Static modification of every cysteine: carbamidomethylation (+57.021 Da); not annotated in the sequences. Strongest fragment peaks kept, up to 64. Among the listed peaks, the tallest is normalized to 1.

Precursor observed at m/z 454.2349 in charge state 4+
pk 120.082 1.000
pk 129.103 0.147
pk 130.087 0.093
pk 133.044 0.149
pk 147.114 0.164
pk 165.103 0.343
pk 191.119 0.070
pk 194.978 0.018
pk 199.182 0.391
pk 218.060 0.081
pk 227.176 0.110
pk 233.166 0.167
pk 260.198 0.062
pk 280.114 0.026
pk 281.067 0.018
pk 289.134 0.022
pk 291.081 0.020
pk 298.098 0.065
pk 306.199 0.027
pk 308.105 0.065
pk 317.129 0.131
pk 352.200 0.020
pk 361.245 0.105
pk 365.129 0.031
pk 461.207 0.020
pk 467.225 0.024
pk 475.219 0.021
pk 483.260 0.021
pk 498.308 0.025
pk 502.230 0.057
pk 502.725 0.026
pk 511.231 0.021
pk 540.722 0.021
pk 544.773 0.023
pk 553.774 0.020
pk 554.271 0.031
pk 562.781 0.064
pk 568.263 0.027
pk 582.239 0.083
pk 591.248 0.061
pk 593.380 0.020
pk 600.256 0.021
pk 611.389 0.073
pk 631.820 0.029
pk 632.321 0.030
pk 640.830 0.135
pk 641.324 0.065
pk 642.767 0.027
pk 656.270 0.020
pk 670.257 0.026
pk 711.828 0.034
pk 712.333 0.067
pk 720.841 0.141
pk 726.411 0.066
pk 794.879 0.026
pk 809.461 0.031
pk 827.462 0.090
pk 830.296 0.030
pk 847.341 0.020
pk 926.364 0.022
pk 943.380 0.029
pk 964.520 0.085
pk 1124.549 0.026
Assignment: ILFCGVCHTDLHTIK
P(correct): 0.99
Modified residues: only the fixed ones
Chemical formula: C80H128N22O22S2
Calculated mass: 1812.9015 Da
Error: +5.0 ppm
Explained intensity: 73%
Bonds covered: 12 of 14
Protein's organism: Arabidopsis thaliana
Measured neutral mass: 1812.910 Da
Stretches of unproven order: G5-V6
Fragment matches:
147.11: y1
260.20: y2
361.25: y3
498.31: y4
611.39: y5
306.20: y5++
726.41: y6
827.46: y7
964.52: y8
1124.55: y9
562.78: y9++
640.83: y11++
720.84: y12++
227.18: b2
129.10: y1-H2O
130.09: y1-NH3
593.38: y5-H2O
809.46: y7-H2O
553.77: y9-H2O++
554.27: y9-NH3++
631.82: y11-H2O++
632.32: y11-NH3++
711.83: y12-H2O++
712.33: y12-NH3++
199.18: a2
218.06: internal CG
280.11: internal FC-CO
298.10: internal CH
308.11: internal FC
317.13: internal CGV
352.20: internal LHT
365.13: internal FCG
467.23: internal HTDL
120.08: imm F
133.04: imm C(cam)

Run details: The sample material stems from Arabidopsis thaliana. Conditions of this sample: strain: Col-0; genotype: wild type; material: seedlings (cotyledons); treatment: lincomycin; time: 6 days after sowing; extract: soluble protein fraction. The peptides result from digestion with trypsin. Data acquired on Q Exactive.